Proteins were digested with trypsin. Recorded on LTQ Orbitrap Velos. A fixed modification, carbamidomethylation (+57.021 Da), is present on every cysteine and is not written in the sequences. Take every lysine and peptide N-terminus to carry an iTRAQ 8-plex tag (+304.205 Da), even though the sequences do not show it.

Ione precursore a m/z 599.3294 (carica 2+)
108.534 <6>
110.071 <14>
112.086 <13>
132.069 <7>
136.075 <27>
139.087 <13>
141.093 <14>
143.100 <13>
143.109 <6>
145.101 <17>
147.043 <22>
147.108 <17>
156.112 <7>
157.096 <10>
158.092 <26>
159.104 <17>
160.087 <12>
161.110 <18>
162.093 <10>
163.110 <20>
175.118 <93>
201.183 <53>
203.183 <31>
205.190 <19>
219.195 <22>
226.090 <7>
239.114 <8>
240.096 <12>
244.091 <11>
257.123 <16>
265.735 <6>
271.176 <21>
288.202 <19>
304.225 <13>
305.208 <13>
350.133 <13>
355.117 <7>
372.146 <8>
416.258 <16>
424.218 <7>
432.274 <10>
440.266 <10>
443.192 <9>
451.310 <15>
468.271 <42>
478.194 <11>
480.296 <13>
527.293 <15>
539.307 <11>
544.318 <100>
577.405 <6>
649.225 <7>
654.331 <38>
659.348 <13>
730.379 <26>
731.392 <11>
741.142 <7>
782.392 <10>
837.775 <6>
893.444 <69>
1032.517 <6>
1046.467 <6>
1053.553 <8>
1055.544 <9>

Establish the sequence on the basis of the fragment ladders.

Precursor (2+) at m/z 599.3294: neutral mass 1196.644 Da.

y series, reading in from the C-terminus, initial value water plus a proton (19.018):
y1 175.118: +156.100 = R
y2 288.202: +113.084 = L/I
y3 416.258: +128.056 = Q
y4 544.318: +128.060 = Q
y5 659.348: +115.030 = D
y6 730.379: +71.031 = A
Gap from the last y ion to MH+: 467.27 = Y with the terminal +304.21

b-ion ladder, read starting at the N-terminus, from a single proton (1.007):
b1 468.271: +467.264 = Y with the terminal +304.21
b2 539.307: +71.036 = A
b3 654.331: +115.024 = D
b4 782.392: +128.061 = Q
From the last b ion to the whole peptide (MH+, less water): 397.25 = an unread stretch

The peptide that matches is YADQQLR, with a calculated mass of 1196.646 Da. Caveat: nothing in these steps tells L from I.

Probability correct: 0.99
Annotation: immonium R-NH3 (112.086) | immonium Y (136.075) | y(1)-NH3 (158.092) | y(1) (175.118) | internal DQ (244.091) | internal QQ (257.123) | y(2)-NH3 (271.176) | y(2) (288.202) | intact tag (305.208) | internal DQQ (372.146) | y(3) (416.258) | b(1) (468.271) | y(4)-NH3 (527.293) | b(2) (539.307) | y(4) (544.318) | b(3) (654.331) | y(5) (659.348) | y(6) (730.379) | b(4) (782.392)